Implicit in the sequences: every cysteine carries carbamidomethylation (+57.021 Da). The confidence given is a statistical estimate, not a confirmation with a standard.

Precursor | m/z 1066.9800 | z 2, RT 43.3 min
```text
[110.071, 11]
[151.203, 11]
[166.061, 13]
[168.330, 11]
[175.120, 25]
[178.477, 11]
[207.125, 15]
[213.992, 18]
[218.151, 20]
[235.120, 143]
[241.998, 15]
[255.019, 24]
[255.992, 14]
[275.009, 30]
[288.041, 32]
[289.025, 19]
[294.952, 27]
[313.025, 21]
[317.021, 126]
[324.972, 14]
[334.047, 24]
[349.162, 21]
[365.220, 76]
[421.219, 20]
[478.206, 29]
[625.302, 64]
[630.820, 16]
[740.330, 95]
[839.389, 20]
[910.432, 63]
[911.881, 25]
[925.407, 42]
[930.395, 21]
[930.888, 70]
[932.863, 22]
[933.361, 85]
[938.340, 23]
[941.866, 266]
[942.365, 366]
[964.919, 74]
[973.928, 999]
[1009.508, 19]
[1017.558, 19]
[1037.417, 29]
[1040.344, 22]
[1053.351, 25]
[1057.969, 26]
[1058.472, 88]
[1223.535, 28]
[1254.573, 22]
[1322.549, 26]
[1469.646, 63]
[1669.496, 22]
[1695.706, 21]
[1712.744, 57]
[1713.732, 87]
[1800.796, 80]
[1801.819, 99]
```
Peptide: SVPHNESEDEVAVDMEFAK
Confidence in the match: confident
Matched intensity: 53% | Cleavages seen: 11 of 18 | Source protein: Eukaryotic translation initiation factor 3 subunit F (EIF3F, O00303) | Protein positions: 136-154 | Stretches of unproven order: S1-V2, N5-E6, S7-E10, M15-E16, A18-K19
Peak labels: 110.071 -> immonium H, 207.125 -> int(PH-CO), 218.151 -> y2, 235.120 -> int(PH), 349.162 -> int(PHN), 365.220 -> y3, 421.219 -> b4, 478.206 -> int(PHNE), 625.302 -> y5, 740.330 -> y6, 839.389 -> y7, 910.432 -> y8, 925.407 -> y16++, 964.919 -> y17-H2O++, 973.928 -> y17++, 1009.508 -> y9, 1057.969 -> precursor-H2O++, 1058.472 -> precursor-NH3++, 1223.535 -> b11, 1469.646 -> y13, 1695.706 -> y15-NH3, 1712.744 -> y15

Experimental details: Taxonomy: Homo sapiens. Spectra were acquired by HCD fragmentation.